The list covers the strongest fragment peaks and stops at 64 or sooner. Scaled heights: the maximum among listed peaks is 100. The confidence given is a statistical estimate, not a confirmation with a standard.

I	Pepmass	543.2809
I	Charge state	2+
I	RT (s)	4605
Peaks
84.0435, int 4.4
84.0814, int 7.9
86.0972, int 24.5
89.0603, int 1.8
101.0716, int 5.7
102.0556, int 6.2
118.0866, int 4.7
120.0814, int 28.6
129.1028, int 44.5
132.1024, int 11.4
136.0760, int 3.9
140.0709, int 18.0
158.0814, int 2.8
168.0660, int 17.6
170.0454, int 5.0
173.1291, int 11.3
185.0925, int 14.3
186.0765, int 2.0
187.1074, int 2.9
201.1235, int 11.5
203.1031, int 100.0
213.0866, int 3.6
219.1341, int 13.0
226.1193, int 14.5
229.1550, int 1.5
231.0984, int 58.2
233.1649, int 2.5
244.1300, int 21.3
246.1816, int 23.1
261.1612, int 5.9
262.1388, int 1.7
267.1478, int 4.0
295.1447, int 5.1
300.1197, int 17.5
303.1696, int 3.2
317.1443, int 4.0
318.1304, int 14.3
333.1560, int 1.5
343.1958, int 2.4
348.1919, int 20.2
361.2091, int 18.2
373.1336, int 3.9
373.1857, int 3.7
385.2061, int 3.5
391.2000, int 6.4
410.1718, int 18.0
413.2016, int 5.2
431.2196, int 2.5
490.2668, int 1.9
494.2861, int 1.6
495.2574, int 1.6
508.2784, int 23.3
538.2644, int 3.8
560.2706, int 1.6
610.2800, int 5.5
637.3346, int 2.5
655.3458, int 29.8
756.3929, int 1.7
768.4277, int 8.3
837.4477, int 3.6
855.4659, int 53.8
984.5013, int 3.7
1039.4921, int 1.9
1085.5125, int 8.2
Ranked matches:
1) TESLFFDKV [firm]
Formula: C51H76N10O16 | Theoretical neutral mass: 1084.5441 Da | Cleavages seen: 8 of 8 | Source protein: Paired amphipathic helix protein Sin3a (SIN3A, Q96ST3) | Organism: Homo sapiens | Order taken from the database: none
Ion assignments: 118.09 (y1) | 246.18 (y2) | 361.21 (y3) | 508.28 (y4) | 655.35 (y5) | 768.43 (y6) | 855.47 (y7) | 984.50 (y8) | 231.10 (b2) | 318.13 (b3) | 431.22 (b4) | 229.16 (y2-17) | 343.20 (y3-18) | 490.27 (y4-18) | 637.33 (y5-18) | 837.45 (y7-18) | 213.09 (b2-18) | 300.12 (b3-18) | 413.20 (b4-18) | 560.27 (b5-18) | 203.10 (a2) | 173.13 (int. SL-28) | 201.12 (int. SL) | 233.16 (int. LF-28) | 244.13 (int. DK) | 261.16 (int. LF) | 267.15 (int. FF-28) | 295.14 (int. FF) | 348.19 (int. SLF) | 391.20 (int. FDK) | 410.17 (int. FFD) | 538.26 (int. FFDK) | 84.04 (imm(E-18)) | 84.08 (imm(K-17)) | 86.10 (imm(L/I)) | 102.06 (imm(E)) | 120.08 (imm(F))

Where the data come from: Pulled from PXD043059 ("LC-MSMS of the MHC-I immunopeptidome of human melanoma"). Species: Homo sapiens. The experiment did not involve protease digestion of the sample. Measured on orbitrap.